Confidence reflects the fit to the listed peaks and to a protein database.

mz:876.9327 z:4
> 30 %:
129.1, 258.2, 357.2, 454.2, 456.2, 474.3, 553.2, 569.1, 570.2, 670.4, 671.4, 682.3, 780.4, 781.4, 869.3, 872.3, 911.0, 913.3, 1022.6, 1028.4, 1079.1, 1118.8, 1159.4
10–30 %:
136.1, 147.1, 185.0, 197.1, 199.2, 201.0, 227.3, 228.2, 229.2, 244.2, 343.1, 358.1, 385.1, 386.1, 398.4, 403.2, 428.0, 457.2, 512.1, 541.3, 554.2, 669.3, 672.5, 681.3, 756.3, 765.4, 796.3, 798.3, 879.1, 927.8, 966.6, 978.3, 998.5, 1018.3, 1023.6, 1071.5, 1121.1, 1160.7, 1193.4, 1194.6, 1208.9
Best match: VEQVLPVEQVQVPEPESSELEMDDQPVAQQK (0.99)
Elemental formula: C150H242N38O56S
Mass error: +1.1 ppm
Share of listed intensity explained: 46%
Backbone bonds with an ion: 14 of 30
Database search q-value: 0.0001
Organism: Xenopus laevis
Neutral mass: 3503.702 Da
Order not fixed by the main ion series: V1-Q3, P6-V7, E8-Q9, V10-V12, P13-E21, P26-V27
Fragment assignments:
| m/z | ion |
|---|---|
| 147.1 | y1 |
| 403.2 | y3 |
| 474.3 | y4 |
| 670.4 | y6 |
| 798.3 | y7 |
| 913.3 | y8 |
| 1028.4 | y9 |
| 1159.4 | y10 |
| 1079.1 | y19++ |
| 357.2 | b3 |
| 456.2 | b4 |
| 569.1 | b5 |
| 765.4 | b7 |
| 1022.6 | b9 |
| 129.1 | y1-H2O |
| 385.1 | y3-H2O |
| 780.4 | y7-H2O |
| 201.0 | a2 |
| 541.3 | a5 |
| 872.3 | precursor-H2O++++ |
| 457.2 | b4 isotope |
| 671.4 | y6 isotope |
| 1023.6 | b9 isotope |

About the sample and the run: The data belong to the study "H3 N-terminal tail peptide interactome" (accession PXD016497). Material from Xenopus laevis was analysed. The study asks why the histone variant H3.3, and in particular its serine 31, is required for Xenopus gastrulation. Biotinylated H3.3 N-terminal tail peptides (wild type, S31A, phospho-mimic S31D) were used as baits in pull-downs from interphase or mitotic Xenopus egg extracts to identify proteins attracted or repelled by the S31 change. Proteolysis was carried out with trypsin. Spectra were acquired by HCD fragmentation; the instrument was Orbitrap Fusion. Fragment tolerance: 0.5 m/z.